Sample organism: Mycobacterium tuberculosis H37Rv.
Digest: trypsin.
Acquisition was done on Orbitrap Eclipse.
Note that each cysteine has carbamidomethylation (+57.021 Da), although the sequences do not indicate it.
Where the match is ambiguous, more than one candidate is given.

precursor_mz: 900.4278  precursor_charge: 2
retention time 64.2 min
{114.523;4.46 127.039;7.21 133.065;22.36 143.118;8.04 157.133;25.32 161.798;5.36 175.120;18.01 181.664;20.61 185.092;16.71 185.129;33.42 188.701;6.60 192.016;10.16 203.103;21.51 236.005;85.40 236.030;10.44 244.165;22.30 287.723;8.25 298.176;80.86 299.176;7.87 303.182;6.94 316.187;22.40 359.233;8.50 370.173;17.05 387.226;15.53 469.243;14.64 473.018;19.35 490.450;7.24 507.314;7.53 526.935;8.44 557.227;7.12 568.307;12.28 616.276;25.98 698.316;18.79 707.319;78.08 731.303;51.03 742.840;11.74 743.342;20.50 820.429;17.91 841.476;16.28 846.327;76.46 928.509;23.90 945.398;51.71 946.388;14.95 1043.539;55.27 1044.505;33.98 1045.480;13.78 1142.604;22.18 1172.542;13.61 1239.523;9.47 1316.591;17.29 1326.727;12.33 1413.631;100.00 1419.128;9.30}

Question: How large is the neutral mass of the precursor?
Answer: 1798.841 Da. Working: subtract the proton mass 1.00728 from the m/z, then multiply by 2.

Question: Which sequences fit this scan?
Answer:
1. TTIAPGSQVVN(deam)DYYDR [0.99]

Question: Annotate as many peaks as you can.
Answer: y(1)+ = 175.120, y(4)+ = 616.276, y(5)+ = 731.303, y(6)+ = 846.327, y(7)+ = 945.398, y(9)+ = 1172.542, y(11)+ = 1316.591, y(12)+ = 1413.631, y(12)++ = 707.319, y(13)++ = 742.840, b(2)+ = 203.103, b(3)+ = 316.187, b(4)+ = 387.226, y(12)-H2O++ = 698.316, b(2)-H2O+ = 185.092, b(3)-H2O+ = 298.176, a(4)+ = 359.233, internal IA-CO = 157.133, internal IA = 185.129, internal PGSQ = 370.173, internal PGSQV = 469.243, internal PGSQVV = 568.307, y(13)++ 13C = 743.342